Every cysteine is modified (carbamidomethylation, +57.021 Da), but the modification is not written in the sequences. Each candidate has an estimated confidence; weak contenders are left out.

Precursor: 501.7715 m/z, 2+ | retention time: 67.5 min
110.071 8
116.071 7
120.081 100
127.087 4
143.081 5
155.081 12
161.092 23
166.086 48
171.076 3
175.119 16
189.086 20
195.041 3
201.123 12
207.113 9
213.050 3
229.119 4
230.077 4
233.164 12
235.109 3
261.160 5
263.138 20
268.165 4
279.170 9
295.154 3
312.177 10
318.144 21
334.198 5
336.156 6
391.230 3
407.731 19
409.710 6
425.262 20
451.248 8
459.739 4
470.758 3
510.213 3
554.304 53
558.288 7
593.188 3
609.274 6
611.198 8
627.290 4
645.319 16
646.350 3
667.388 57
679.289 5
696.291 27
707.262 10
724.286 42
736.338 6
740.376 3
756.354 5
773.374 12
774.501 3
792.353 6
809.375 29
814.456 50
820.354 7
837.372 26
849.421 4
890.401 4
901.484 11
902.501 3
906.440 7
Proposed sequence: TSFLELHR - 0.99
Mods: none
Calculated monoisotopic mass: 1001.5294 Da
Precursor error: -1.0 ppm
Matched intensity: 54%
From protein: Cytochrome b-245 chaperone 1 (Cybc1, Q6AYA6)
Observed mass: 1001.528 Da
Specificity: one end was not made by the enzyme
Stretches of unproven order: none
Peak identities:
| m/z | ion |
|---|---|
| 110.071 | immonium H |
| 120.081 | immonium F |
| 161.092 | a2 |
| 171.076 | b2-18 |
| 175.119 | y1 |
| 189.086 | b2 |
| 207.113 | SF-28 internal |
| 233.164 | FL-28 internal |
| 235.109 | SF internal |
| 261.160 | FL internal |
| 295.154 | y2-17 |
| 312.177 | y2 |
| 318.144 | b3-18 |
| 334.198 | y5^2 |
| 336.156 | b3 |
| 407.731 | y6^2 |
| 425.262 | y3 |
| 451.248 | y7^2 |
| 554.304 | y4 |
| 667.388 | y5 |
| 814.456 | y6 |
| 901.484 | y7 |

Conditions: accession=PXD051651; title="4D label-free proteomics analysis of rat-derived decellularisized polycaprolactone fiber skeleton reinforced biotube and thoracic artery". Sample source (organism): Rattus norvegicus. The study profiles the proteins in two decellularized rat-derived scaffolds to judge their capacity to induce vascular regeneration as vascular grafts. It compares a decellularized polycaprolactone fiber skeleton reinforced biotube with decellularized thoracic artery using label-free proteomics. Sample conditions: material: decellularized polycaprolactone fiber reinforced biotube. The proteins were cleaved with trypsin. The peptide ions were fragmented by HCD; the mass spectrometer was Orbitrap Fusion.